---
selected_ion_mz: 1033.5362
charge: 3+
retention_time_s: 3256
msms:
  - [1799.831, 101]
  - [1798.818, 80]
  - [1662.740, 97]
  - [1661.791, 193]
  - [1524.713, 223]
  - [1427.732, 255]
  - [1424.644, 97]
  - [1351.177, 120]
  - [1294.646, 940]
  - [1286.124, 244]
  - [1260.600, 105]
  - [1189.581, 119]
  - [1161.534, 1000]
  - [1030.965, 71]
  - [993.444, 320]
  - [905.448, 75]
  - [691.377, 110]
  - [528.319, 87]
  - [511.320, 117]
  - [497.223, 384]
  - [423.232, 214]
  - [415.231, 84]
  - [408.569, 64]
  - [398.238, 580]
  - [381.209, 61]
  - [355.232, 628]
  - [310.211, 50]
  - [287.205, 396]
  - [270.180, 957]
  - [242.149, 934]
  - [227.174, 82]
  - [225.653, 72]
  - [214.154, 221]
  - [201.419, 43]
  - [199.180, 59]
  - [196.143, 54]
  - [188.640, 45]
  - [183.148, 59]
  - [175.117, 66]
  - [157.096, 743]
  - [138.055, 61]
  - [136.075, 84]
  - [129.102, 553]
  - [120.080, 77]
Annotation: y1 = 175.117, y3 = 423.232, y8 = 993.444, y8^2 = 497.223, y10 = 1161.534, y11 = 1260.600, y13 = 1524.713, y15 = 1798.818, y20^2 = 1189.581, y22^2 = 1294.646, y23^2 = 1351.177, b1 = 157.096, b2 = 270.180, b3 = 398.238, b4 = 511.320, y22-17^2 = 1286.124, b3-17 = 381.209, a1 = 129.102, internal LQ-28 = 214.154, internal LQ = 242.149, internal LQL = 355.232, internal PLGF = 415.231, internal PLGFL = 528.319, internal PLGFLY = 691.377, imm(F) = 120.080, imm(Y) = 136.075, y15 isotope = 1799.831
Assignment: [Carbamyl]-LLQLPLGFLYVHHTYVPAPPC[Carbamidomethyl]TDFTR 99%
Calculated mass: 3097.5848 Da
Explained intensity: 84%
Bond coverage: 12 of 25
Protein: N-acetylmuramoyl-L-alanine amidase (PGLYRP2, Q96PD5)
Residues the ladder does not order: P5-L6, G7-V11, T14-Y15, P17-A18, P19-D23, F24-T25

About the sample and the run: Sample organism: Homo sapiens. Sample details: material: urine; clinical group: healthy; extract: protein fraction (ultrafiltration retentate, digested); fraction: fraction 7-9; method: LC-MS/MS, Q Exactive. Acquired with HCD fragmentation.